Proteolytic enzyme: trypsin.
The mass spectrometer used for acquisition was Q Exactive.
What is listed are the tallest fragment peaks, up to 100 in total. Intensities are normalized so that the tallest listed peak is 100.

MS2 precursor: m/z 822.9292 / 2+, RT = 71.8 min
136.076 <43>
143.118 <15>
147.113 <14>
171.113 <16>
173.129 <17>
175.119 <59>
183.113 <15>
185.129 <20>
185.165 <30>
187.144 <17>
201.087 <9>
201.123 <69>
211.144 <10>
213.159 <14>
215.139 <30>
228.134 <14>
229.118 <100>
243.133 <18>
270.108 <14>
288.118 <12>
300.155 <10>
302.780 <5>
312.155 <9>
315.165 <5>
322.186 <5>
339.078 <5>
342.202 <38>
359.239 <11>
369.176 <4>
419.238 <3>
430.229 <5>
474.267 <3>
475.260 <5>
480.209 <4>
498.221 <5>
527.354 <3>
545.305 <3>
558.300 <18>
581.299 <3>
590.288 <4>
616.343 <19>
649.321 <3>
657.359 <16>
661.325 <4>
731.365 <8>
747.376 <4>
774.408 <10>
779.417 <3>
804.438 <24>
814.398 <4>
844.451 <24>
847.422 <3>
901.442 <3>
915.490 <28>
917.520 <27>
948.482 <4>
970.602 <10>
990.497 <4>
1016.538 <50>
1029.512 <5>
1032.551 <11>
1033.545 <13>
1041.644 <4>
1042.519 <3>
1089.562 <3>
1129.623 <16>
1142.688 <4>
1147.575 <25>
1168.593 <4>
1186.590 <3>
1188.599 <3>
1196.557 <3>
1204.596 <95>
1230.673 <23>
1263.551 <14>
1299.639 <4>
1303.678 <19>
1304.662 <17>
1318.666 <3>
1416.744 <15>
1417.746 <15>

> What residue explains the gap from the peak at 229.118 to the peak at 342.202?
The gap comes to 113.084. The residue that fits is leucine or isoleucine (L/I), residue mass 113.084.

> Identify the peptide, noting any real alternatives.
  VQ[+0.9840]LVGDDLFVTNPAR [probable]

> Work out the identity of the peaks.
175.119 -> y(1) | 185.165 -> int. LV-CO | 201.123 -> a(2) | 213.159 -> int. LV | 215.139 -> int. Q[+0.9840]L-CO | 229.118 -> b(2) | 243.133 -> int. Q[+0.9840]L | 315.165 -> int. VTN | 342.202 -> b(3) | 558.300 -> y(5) | 657.359 -> y(6) | 804.438 -> y(7) | 917.520 -> y(8) | 1032.551 -> y(9) | 1147.575 -> y(10) | 1186.590 -> y(11)-H2O | 1188.599 -> b(11) | 1204.596 -> y(11) | 1303.678 -> y(12) | 1416.744 -> y(13) | 1417.746 -> y(13) isotope